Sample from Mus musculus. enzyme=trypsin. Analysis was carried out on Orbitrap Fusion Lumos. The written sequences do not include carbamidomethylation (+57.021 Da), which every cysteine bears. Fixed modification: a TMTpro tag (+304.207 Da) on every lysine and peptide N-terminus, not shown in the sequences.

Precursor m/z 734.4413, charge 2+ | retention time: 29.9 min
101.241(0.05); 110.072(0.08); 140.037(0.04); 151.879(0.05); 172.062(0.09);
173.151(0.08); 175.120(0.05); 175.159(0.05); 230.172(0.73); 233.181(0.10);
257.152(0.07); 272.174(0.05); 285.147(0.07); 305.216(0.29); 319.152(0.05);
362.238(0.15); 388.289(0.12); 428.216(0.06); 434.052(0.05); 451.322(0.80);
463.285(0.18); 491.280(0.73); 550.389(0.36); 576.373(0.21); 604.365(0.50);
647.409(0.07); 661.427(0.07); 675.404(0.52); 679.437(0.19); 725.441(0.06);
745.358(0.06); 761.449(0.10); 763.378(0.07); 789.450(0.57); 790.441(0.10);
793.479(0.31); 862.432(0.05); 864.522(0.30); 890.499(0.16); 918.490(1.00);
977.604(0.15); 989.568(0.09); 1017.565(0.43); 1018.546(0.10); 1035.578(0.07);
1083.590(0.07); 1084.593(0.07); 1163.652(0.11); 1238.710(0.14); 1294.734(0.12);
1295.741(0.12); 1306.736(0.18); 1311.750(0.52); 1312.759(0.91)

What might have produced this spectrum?
* GELANEVK (confidence 0.99)

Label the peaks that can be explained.
| m/z | ion |
|---|---|
| 451.32 | y1 |
| 550.39 | y2 |
| 679.44 | y3 |
| 793.48 | y4 |
| 864.52 | y5 |
| 977.60 | y6 |
| 362.24 | b1 |
| 491.28 | b2 |
| 604.37 | b3 |
| 675.40 | b4 |
| 789.45 | b5 |
| 918.49 | b6 |
| 1017.57 | b7 |
| 661.43 | y3-H2O |
| 463.29 | a2 |
| 576.37 | a3 |
| 647.41 | a4 |
| 761.45 | a5 |
| 890.50 | a6 |
| 989.57 | a7 |
| 725.44 | p-H2O++ |
| 428.22 | internal ELAN |
| 305.22 | tag ion |

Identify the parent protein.
Myosin-9 (Myh9, Q8VDD5), residues 1227 to 1234.

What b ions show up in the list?
b1, b2, b3, b4, b5, b6 and b7.

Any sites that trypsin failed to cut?
Zero missed sites.

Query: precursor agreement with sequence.
That is an error of +6.2 ppm, since the calculated m/z is 734.4368.